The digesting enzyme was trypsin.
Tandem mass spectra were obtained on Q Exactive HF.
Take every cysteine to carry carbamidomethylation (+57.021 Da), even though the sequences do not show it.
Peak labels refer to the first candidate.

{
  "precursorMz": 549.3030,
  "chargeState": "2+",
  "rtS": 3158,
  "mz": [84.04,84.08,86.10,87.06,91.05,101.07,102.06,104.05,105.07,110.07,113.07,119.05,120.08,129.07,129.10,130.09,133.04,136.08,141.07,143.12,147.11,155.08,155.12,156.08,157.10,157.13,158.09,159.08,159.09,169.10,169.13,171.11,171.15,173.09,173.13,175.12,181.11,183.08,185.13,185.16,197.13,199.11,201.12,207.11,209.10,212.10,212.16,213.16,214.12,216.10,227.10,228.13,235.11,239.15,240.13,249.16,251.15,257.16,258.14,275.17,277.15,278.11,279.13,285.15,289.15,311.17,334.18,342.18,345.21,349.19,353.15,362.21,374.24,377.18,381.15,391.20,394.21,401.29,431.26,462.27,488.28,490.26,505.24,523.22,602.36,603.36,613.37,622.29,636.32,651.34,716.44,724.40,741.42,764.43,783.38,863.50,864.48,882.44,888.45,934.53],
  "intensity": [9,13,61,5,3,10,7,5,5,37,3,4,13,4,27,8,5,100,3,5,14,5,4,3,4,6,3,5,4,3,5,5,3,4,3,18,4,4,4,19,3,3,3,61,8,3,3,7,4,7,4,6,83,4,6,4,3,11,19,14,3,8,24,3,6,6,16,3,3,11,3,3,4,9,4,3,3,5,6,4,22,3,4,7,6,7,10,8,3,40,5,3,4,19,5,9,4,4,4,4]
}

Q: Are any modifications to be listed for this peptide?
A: No, nothing to report.

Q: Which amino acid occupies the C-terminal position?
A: It is lysine (K).

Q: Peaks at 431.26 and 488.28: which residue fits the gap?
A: Subtraction gives 57.02, which matches the residue mass of glycine (G) (57.02).

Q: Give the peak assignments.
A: y1 147.11, y2 275.17, y3 374.24, y4 431.26, y5 488.28, y6 651.34, y7 764.43, y8 863.50, y9 934.53, b2 235.11, b3 334.18, y1-H2O 129.10, y1-NH3 130.09, y2-H2O 257.16, y2-NH3 258.14, a2 207.11, AV-CO internal 143.12, GV internal 157.10, AV internal 171.11, VI-CO internal 185.16, VI internal 213.16, GGV internal 214.12, VQ internal 228.13, IY-CO internal 249.16, IY internal 277.15, YGG internal 278.11, GVQ internal 285.15, GGVQ internal 342.18, YGGV internal 377.18, IYGG internal 391.20, immonium Q-NH3 84.04, immonium K-NH3 84.08, immonium L/I 86.10, immonium Q 101.07, immonium Y 136.08

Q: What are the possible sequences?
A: YAVIYGGVQK
Probability: 0.99

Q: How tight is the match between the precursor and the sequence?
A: Referenced to the computed m/z of 549.3031, the error is -0.2 ppm.

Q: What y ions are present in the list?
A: y1, y2, y3, y4, y5, y6, y7, y8 and y9.

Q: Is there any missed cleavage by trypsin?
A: It has none.

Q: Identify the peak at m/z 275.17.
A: m/z 275.17 is due to y2, that is, the last 2 residues (QK), charge 1+.